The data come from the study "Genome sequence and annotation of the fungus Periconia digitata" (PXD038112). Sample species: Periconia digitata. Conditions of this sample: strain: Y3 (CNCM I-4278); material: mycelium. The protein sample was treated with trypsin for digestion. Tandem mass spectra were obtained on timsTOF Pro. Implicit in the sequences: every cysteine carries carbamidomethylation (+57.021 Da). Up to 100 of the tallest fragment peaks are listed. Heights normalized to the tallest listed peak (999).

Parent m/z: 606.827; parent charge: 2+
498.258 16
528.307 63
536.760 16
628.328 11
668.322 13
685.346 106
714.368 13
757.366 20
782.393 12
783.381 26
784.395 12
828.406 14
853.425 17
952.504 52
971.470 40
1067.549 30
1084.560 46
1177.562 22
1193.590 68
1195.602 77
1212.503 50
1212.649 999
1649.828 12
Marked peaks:
y5: 528.307
y7: 714.368
y9: 971.470
y10: 1084.560
b6: 685.346
b7: 782.393
b8: 853.425
b9: 952.504
b6-NH3: 668.322
p: 1212.649
Candidate: KLEQADPAVNK (prob. 99%)
PTMs: none
Elemental formula: C52H89N15O18
Intensity explained: 78%
Bonds covered: 7 of 10
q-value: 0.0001
Source protein: DUF1690-domain-containing protein (PDIGIT_LOCUS12693, A0A9W4UMP8)
Precursor neutral mass: 1211.639 Da